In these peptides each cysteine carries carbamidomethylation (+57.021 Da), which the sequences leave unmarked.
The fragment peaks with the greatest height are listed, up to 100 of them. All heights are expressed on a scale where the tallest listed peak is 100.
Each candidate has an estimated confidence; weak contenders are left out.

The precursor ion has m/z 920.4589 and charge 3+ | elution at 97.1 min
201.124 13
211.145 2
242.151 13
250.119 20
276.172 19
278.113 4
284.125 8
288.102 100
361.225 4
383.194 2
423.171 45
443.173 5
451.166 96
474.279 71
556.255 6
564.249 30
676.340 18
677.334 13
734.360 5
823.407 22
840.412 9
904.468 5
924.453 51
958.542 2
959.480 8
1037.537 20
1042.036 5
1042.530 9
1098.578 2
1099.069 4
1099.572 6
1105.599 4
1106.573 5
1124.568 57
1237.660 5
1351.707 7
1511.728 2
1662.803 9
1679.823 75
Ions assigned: 474.279 (y4), 676.340 (y6), 823.407 (y7), 924.453 (y8), 1037.537 (y9), 1124.568 (y10), 1237.660 (y11), 1351.707 (y12), 1511.728 (y13), 1679.823 (y15), 840.412 (y15++), 904.468 (y16++), 1042.036 (y19++), 1098.578 (y20++), 288.102 (b2), 451.166 (b3), 564.249 (b4), 677.334 (b5), 734.360 (b6), 1042.530 (b18++), 1106.573 (y10-H2O), 1662.803 (y15-NH3), 423.171 (a3), 201.124 (internal IS), 242.151 (internal LGA), 250.119 (internal NY-CO), 276.172 (internal FK), 278.113 (internal NY), 443.173 (internal PACN), 556.255 (internal PACNI)
Possible peptides:
1. [Acetyl]-MNYLLGAFKPACNISITFSDGKNR (99%)
Modified residues: acetylation on the N-terminus
Formula: C122H191N33O36S2
Calculated monoisotopic mass: 2758.3571 Da
Precursor mass error: -0.8 ppm
Matched intensity: 95%
Cleavages seen: 16 of 23
Measured neutral mass: 2758.355 Da

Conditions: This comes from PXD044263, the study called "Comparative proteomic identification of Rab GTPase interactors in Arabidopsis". Sample: Arabidopsis thaliana. Liquid-grown seedling roots treated with NAA; DTSSP crosslinking, microsome solubilisation in CHAPS, anti-GFP magnetic bead co-IP; short SDS-PAGE, in-gel trypsin digestion; C18 nanoLC 60 min gradient, Q Exactive HF, top-12 HCD. Sample conditions: strain: Col-0; material: roots; treatment: naphthyl acetic acid; dose: 5 µM; time: 3 days after treatment (17 days growth); medium: 0.3x Murashige and Skoog, 1% sucrose, liquid; extract: anti-GFP co-immunoprecipitation of crosslinked microsomes. enzyme=trypsin.